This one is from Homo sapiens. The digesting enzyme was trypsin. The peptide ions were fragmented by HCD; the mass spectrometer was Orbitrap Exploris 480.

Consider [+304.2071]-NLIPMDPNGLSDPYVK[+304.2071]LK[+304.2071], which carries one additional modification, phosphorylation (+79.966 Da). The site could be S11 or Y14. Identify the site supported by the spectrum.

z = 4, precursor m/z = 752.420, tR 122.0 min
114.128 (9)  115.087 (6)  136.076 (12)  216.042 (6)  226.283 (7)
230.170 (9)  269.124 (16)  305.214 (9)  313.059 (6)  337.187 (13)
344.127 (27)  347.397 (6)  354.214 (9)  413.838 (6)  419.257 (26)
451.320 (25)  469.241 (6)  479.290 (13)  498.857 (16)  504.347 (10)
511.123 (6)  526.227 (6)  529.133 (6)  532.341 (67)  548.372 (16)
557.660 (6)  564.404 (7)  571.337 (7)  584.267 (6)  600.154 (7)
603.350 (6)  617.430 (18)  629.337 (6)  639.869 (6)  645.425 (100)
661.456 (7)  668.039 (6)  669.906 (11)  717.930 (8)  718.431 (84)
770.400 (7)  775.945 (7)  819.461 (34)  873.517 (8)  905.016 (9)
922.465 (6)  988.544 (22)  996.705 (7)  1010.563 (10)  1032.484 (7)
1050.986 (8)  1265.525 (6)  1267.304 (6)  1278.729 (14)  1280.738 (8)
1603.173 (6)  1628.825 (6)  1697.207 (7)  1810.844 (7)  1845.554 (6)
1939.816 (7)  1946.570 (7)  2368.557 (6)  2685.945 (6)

The site is Y14, and the peptide is written [+304.2071]-NLIPMDPNGLSDPY[+79.9663]VK[+304.2071]LK[+304.2071]. The evidence from y6(3+) at 479.290, y5(2+) at 669.906 and y6(2+) at 718.431 fits Y14 and not S11.

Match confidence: 99%
What each peak is:
- imm(Y), 136.076
- imm(Y(ph)), 216.042
- internal PNG, 269.124
- cleaved tag, 305.214
- internal PMD, 344.127
- b1, 419.257
- y1, 451.320
- internal PNGLS, 469.241
- y6(3+), 479.290
- y3(2+), 498.857
- a2, 504.347
- b2, 532.341
- y2, 564.404
- internal PNGLSD, 584.267
- y10(3+), 603.350
- a3, 617.430
- b3, 645.425
- y5(2+), 669.906
- y6(2+), 718.431
- y7(2+), 775.945
- y8(2+), 819.461
- b5, 873.517
- b6, 988.544
- y3, 996.705